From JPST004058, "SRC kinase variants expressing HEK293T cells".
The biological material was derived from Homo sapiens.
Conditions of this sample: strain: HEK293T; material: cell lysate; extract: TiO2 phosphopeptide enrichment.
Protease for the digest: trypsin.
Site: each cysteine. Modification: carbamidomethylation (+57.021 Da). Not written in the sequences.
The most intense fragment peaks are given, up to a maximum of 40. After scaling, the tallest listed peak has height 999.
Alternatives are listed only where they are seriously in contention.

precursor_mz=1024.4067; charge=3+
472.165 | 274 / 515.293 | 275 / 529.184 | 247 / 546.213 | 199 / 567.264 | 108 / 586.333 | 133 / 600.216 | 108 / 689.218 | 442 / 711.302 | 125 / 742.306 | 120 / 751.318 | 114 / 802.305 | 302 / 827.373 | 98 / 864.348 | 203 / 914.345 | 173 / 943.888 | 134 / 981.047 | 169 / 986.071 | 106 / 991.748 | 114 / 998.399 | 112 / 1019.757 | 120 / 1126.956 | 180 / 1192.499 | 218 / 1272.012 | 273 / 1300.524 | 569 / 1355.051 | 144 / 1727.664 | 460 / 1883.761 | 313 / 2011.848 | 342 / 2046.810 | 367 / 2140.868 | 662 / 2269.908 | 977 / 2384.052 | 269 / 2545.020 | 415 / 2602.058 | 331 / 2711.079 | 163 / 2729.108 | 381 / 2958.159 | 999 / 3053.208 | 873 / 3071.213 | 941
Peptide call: [+42.0106]-ADDQGCIEEQGVEDSANEDS[+79.9663]VDAKPDR, probability 65%; alternatively [+42.0106]-ADDQGCIEEQGVEDS[+79.9663]ANEDSVDAKPDR, probability 20%
Same sequence; the site is what is uncertain.
Protein match: Caspase-7 (CASP7, P55210)
Position in protein: 2-28
Assignments for the first candidate: 472.165 b4+, 515.293 y4+, 529.184 b5+, 586.333 y5+, 689.218 b6+, 742.306 y13++, 802.305 b7+, 864.348 y15++, 991.748 p-H3PO4+++, 1126.956 y20-NH3++, 1272.012 y22++, 1300.524 y23++, 1727.664 y15+, 1883.761 y17+, 2140.868 y19+, 2269.908 y20+, 2711.079 y24-NH3+, 2958.159 y26+, 3071.213 p+